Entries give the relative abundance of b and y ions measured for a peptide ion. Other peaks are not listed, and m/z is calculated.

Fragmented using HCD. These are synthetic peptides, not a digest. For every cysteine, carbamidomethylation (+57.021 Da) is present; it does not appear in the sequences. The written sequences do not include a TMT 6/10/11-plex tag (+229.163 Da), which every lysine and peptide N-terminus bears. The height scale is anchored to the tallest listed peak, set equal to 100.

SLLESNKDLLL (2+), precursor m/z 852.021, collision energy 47
245.186	1	y2+
317.202	100	b1+
430.286	67	b2+
473.297	7	y4+
543.370	32	b3+
615.877	1	b7++
637.382	2	y9++
672.413	26	b4+
673.390	22	b8++
759.445	9	b5+
830.555	2	y5+
873.488	6	b6+
1031.630	2	y7+
1160.672	1	y8+
1273.756	1	y9+

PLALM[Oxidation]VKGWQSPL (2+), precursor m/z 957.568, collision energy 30
229.155	25	y2+
316.187	9	y3+
440.307	21	b2+
511.344	31	b3+
614.399	22	b7++
624.428	25	b4+
642.909	7	b8++
735.949	23	b9++
771.464	12	b5+
799.978	77	b10++
843.494	100	b11++
870.532	12	b6+
1044.604	21	y7+
1143.672	13	y8+
1284.811	3	b8+
1290.708	8	y9+
1403.792	9	y10+
1474.829	6	y11+
1685.981	6	b11+

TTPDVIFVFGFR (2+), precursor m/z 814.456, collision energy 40
175.119	72	y1+
322.187	9	y2+
331.218	92	b1+
379.209	20	y3+
432.266	56	b2+
526.277	30	y4+
625.346	16	y5+
644.345	100	b4+
743.414	76	b5+
772.414	21	y6+
856.498	50	b6+
885.498	13	y7+
984.567	70	y8+
1003.566	25	b7+
1099.594	7	y9+
1102.635	6	b8+
1196.646	38	y10+
1249.703	2	b9+
1297.694	9	y11+

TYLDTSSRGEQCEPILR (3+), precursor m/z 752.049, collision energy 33
175.119	100	y1+
288.203	15	y2+
331.218	32	b1+
401.287	6	y3+
494.281	38	b2+
498.340	89	y4+
577.306	11	b8++
607.365	25	b3+
627.382	11	y5+
670.338	17	b10++
722.392	89	b4+
734.367	20	b11++
766.878	71	y13++
787.413	17	y6+
814.383	15	b12++
823.440	12	b5+
878.904	31	b13++
880.933	6	y15++
910.472	11	b6+
915.472	22	y7+
927.430	17	b14++
962.465	11	y16++
983.973	9	b15++
997.504	5	b7+
1040.515	12	b16++
1044.514	6	y8+
1101.536	38	y9+